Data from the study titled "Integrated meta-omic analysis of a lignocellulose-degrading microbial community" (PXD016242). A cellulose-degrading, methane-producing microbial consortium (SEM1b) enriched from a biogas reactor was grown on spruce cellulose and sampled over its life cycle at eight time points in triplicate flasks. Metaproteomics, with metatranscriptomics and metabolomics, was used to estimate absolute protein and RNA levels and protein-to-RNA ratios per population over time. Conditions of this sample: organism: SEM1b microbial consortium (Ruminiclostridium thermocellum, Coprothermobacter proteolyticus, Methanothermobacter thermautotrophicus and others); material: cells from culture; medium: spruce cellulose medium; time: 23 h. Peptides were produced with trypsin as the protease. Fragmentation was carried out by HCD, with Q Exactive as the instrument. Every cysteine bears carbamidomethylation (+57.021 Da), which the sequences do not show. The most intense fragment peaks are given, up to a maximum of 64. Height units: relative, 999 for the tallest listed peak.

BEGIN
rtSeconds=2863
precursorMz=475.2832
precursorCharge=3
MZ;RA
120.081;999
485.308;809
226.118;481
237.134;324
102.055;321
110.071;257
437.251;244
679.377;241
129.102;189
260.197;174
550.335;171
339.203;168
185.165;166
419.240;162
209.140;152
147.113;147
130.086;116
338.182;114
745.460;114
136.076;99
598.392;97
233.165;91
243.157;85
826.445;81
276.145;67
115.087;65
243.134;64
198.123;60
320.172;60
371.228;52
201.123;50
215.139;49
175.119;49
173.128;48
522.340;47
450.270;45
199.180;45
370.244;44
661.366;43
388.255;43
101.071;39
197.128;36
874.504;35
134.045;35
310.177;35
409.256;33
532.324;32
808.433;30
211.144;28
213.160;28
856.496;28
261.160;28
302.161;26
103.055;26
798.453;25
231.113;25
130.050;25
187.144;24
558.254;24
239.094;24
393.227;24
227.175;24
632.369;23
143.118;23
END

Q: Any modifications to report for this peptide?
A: None.

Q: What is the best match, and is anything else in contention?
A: HVTVLEFLPQLK (very high, 99%)

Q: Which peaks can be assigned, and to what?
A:
imm. Q	101.071
imm. E	102.055
imm. H	110.071
imm. F	120.081
y1-H2O	129.102
y1-NH3	130.086
y1	147.113
int. VT-CO	173.128
int. VL-CO	185.165
int. PQ-CO	198.123
int. VT	201.123
a2	209.140
int. LP	211.144
int. VL	213.160
int. LE-CO	215.139
int. PQ	226.118
int. FL-CO	233.165
b2	237.134
int. LE	243.134
y4++	243.157
y2	260.197
int. FL	261.160
b3-H2O	320.172
b3	338.182
int. LPQ	339.203
y3-H2O	370.244
y3-NH3	371.228
y3	388.255
a4	409.256
b4-H2O	419.240
b4	437.251
y4	485.308
a5	522.340
b5-H2O	532.324
b5	550.335
y5	598.392
b6-H2O	661.366
b6	679.377
y6	745.460
a7	798.453
b7-H2O	808.433
b7	826.445
y7-H2O	856.496
y7	874.504